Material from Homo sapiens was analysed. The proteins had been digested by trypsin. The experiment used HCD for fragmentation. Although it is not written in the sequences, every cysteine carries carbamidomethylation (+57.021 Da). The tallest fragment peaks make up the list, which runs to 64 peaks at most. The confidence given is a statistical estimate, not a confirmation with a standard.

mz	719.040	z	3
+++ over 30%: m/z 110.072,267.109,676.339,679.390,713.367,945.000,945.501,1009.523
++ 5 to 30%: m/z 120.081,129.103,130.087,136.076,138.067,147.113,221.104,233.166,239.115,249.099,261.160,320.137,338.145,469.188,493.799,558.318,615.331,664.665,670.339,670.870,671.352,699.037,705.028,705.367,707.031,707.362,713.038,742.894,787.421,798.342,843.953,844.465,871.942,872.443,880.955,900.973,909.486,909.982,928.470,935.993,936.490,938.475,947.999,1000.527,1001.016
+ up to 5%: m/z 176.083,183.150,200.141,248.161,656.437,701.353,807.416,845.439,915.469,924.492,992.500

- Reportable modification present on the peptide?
  No reportable modification.

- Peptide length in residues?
  17 residues in total.

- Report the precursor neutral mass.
  Result 2154.098 Da; calc: (m/z − 1.00728) × 3.

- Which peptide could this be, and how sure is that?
  HEAMITDLEERLRREEK [confident, 99%]

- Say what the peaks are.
  imm(H) (110.072), y_15++ M+1 (945.501), b_2 (267.109), prec-NH3+++ (713.367), y_15++ (945.000), y_10++ (679.390), y_16++ (1009.523), prec-H2O+++ (713.038), b_2-H2O (249.099), a_2 (239.115), y_15-NH3++ (936.490), y_16-NH3++ (1001.016), y_14++ M+1 (909.982), b_3-H2O (320.137), y_1-H2O (129.103), y_1 (147.113), y_8++ (558.318), b_7 (798.342), y_14++ (909.486), y_16-H2O++ (1000.527), y_12++ (787.421), y_1-NH3 (130.087), b_4 (469.188), b_3 (338.145), y_10-NH3++ (670.870), y_15-H2O++ (935.993), y_14-NH3++ (900.973), y_13++ (843.953), y_7++ (493.799)

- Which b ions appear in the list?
  b2, b3, b4 and b7.

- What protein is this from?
  Myosin-9 (MYH9, P35579), residues 1025 to 1041.